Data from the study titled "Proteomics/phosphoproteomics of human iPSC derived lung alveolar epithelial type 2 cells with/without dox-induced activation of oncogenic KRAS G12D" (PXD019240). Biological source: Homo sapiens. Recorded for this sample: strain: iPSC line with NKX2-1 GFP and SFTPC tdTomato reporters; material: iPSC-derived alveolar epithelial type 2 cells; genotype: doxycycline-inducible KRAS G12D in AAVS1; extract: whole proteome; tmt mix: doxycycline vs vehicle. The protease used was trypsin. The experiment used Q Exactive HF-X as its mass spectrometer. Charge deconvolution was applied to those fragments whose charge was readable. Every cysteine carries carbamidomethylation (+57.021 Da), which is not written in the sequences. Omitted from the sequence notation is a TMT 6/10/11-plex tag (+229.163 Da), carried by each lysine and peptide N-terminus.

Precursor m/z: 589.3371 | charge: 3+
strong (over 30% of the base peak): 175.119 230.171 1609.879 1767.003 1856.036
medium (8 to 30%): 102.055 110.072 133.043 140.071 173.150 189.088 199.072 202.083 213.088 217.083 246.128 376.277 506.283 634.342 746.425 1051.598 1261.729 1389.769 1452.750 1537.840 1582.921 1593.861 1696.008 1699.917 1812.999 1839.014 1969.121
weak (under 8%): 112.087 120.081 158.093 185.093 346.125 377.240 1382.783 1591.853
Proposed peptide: FEAGISKNGQTR, 0.80
Identified fragments: [(175.119, "y1 +R"), (1389.769, "y11"), (377.240, "b1 +F"), (506.283, "b2 +E"), (634.342, "b4 +AG"), (158.093, "y1-NH3"), (102.055, "immonium E"), (112.087, "immonium R-NH3"), (120.081, "immonium F"), (230.171, "tag ion")]